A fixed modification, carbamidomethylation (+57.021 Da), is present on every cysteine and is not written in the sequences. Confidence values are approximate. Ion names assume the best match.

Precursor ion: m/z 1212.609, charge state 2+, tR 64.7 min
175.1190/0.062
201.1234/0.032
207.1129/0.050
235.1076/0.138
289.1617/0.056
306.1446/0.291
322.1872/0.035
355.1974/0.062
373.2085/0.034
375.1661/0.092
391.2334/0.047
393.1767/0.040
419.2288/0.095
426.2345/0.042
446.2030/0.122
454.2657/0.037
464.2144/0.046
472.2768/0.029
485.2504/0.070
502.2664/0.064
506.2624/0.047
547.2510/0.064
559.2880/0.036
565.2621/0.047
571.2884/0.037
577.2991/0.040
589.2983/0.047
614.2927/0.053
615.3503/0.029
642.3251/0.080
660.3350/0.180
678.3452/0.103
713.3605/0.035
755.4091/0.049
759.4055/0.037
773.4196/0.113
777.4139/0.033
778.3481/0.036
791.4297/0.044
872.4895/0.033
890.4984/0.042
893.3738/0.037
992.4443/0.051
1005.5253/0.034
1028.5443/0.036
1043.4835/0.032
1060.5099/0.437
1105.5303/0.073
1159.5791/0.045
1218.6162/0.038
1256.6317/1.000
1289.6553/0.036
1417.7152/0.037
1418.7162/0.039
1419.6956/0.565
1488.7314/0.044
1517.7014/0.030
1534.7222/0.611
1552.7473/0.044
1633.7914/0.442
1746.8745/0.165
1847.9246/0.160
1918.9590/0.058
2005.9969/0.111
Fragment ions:
175.1190 y1
201.1234 internal IS
207.1129 a2
235.1076 b2
306.1446 b3
322.1872 y2
373.2085 internal ISAT
391.2334 a4
419.2288 b4
485.2504 y3
506.2624 b5
559.2880 b6-H2O
577.2991 b6
614.2927 y4
660.3350 b7-H2O
678.3452 b7
713.3605 y5
773.4196 b8-H2O
791.4297 b8
872.4895 b9-H2O
890.4984 b9
1005.5253 b10
1043.4835 y8-NH3
1060.5099 y8
1159.5791 y9
1256.6317 y10
1419.6956 y11
1517.7014 y12-NH3
1534.7222 y12
1633.7914 y13
1746.8745 y14
1847.9246 y15
1918.9590 y16
2005.9969 y17
Interpretation: AYAISATLVDYPVPSYVEYFR
How sure: 99%
PTMs: none
Theoretical neutral mass: 2423.2049 Da
Organism: Cupriavidus necator
Precursor neutral mass: 2423.203 Da
Stretches of unproven order: A1-Y2, P14-Y16

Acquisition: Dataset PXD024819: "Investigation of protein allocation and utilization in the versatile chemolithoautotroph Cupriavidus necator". The biological source of the sample is Cupriavidus necator H16. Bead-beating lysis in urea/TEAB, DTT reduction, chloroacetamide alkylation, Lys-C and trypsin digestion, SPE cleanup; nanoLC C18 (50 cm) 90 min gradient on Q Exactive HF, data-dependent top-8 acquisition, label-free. Conditions of this sample: strain: H16 (DSM 428); genome: GCA_000009285.2; material: whole cells; setting: chemostat steady state; medium: minimal medium, ammonium limitation (fructose carbon source); dilution rate: 0.20 per hour. Cleaved with trypsin. Measured on Q Exactive HF (HCD).